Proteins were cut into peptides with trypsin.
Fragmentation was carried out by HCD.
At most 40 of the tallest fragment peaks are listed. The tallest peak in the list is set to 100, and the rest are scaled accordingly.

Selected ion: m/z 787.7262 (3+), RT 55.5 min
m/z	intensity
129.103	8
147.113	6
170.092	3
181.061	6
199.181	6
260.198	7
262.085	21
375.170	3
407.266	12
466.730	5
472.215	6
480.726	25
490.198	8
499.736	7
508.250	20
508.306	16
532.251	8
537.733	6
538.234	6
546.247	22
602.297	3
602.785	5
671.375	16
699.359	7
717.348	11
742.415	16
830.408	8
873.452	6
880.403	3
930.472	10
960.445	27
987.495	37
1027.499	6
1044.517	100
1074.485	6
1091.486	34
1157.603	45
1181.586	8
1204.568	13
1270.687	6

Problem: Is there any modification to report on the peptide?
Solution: Yes. What should be reported: oxidation on M2.

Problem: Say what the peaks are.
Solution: 147.113 = y1 +K | 260.198 = y2 +L | 407.266 = y3 +F | 671.375 = y5 +YT | 742.415 = y6 +A | 873.452 = y7 +M | 930.472 = y8 +G | 987.495 = y9 +G | 1044.517 = y10 +G | 1157.603 = y11 +I | 1270.687 = y12 +I | 262.085 = b2 +NM(ox) | 375.170 = b3 +L | 490.198 = b4 +D | 960.445 = b8 | 480.726 = b8(2+) | 1091.486 = b9 +M | 546.247 = b9(2+) | 1204.568 = b10 +I | 602.785 = b10(2+) | 129.103 = y1-H2O | 1027.499 = y10-NH3 | 472.215 = b8-NH3(2+) | 537.733 = b9-NH3(2+) | 538.234 = b9-NH3(2+) isotope

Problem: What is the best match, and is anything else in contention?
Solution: NM(ox)LDKVNEMIIGGGMAYTFLK
Confidence: almost certain
Competing matches: n/a

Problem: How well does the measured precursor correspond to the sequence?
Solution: m/z calculated: 787.7266. Resulting error: -0.5 ppm.